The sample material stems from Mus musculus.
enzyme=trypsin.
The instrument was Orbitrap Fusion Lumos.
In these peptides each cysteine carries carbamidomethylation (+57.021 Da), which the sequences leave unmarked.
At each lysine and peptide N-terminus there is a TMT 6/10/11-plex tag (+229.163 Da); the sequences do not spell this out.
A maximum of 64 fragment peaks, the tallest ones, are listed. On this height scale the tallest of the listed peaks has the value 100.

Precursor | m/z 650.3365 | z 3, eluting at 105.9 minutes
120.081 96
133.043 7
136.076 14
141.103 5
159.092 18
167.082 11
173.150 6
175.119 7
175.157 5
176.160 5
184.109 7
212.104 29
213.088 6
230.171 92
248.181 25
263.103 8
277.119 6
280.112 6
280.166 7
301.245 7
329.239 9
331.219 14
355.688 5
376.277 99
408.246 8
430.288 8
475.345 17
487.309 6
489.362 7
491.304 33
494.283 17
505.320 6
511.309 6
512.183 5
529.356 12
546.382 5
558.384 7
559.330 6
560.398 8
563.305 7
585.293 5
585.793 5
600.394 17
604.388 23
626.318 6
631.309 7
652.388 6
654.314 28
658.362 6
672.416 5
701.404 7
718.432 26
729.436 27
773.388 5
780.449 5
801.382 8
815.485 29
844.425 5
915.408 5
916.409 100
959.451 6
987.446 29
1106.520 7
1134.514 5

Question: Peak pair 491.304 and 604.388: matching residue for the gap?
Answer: The two peaks differ by 113.084; this matches leucine or isoleucine (L/I), residue mass 113.084.

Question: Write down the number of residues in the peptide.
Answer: It has 12 residues.

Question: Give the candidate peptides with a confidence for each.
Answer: TYCFDAFPNIDK
Posterior probability: 0.99
Alternative assignments: none

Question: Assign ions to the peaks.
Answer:
b5 916.41
y1 376.28
immonium F 120.08
whole tag 230.17
y2 491.30
y5 815.49
int. PN 212.10
b6 987.45
b3 654.31
y4 718.43
y3 604.39
b2 494.28
b1 331.22
immonium Y 136.08
y5++ 408.25
int. FD 263.10
b4 801.38
immonium C(cam) 133.04
a7 1106.52
y4-NH3 701.40
int. PN-CO 184.11
a3 626.32
a6 959.45
a4 773.39
b7 1134.51

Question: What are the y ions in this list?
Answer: y1, y2, y3, y4 and y5.

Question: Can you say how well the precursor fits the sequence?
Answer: The theoretical value, m/z 650.3342, yields a relative error of +3.6 ppm.